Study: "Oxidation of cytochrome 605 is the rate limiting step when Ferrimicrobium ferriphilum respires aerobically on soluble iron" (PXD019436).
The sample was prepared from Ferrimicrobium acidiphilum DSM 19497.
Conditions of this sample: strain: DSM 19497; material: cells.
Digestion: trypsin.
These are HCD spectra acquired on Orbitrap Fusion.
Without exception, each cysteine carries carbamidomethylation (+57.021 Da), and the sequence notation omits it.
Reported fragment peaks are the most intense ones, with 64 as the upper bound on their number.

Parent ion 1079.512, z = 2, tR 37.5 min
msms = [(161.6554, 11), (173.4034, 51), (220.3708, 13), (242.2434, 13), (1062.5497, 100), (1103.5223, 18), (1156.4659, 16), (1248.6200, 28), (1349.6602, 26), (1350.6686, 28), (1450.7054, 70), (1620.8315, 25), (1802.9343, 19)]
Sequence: SSSEFGITTGEPGLDFAVSQ[Deamidated]K
Confidence: 75%
Other possibilities: none
Precursor neutral mass: 2157.009 Da
Peak labels: y10 = 1062.5497; y12 = 1248.6200; y13 = 1349.6602; y14 = 1450.7054; y16 = 1620.8315; y13 iso1 = 1350.6686